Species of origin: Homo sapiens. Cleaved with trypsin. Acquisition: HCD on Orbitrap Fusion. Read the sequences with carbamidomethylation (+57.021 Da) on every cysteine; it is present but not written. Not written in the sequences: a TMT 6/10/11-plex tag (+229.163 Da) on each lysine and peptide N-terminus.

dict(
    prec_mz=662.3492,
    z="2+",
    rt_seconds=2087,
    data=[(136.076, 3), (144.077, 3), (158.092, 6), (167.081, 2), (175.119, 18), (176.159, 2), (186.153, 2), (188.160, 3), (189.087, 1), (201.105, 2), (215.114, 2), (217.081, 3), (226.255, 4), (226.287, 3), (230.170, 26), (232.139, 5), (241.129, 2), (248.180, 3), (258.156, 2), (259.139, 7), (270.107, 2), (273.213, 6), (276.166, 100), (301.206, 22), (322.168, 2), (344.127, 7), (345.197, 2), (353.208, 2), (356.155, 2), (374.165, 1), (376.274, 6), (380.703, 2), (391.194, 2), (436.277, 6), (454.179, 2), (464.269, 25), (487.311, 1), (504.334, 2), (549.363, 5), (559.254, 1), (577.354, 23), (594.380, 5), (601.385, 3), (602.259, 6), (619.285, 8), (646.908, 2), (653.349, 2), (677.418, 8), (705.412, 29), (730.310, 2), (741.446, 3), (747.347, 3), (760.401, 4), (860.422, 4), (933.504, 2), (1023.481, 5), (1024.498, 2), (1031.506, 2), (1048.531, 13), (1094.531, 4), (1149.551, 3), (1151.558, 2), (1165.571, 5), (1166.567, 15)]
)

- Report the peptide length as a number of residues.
  Residues: 9.

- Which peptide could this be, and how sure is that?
  AYLQPMDTR - 0.99

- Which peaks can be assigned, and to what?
  136.076: immonium Y, 158.092: y1-NH3, 175.119: y1, 189.087: DT-CO internal, 217.081: DT internal, 230.170: tag ion, 258.156: y2-H2O, 259.139: y2-NH3, 273.213: a1, 276.166: y2, 301.206: b1, 344.127: PMD internal, 374.165: y3-NH3, 391.194: y3, 436.277: a2, 464.269: b2, 549.363: a3, 577.354: b3, 602.259: y5-NH3, 619.285: y5, 653.349: precursor-H2O++, 677.418: a4, 705.412: b4, 730.310: y6-NH3, 747.347: y6, 860.422: y7, 933.504: b6, 1023.481: y8, 1031.506: b7-NH3, 1048.531: b7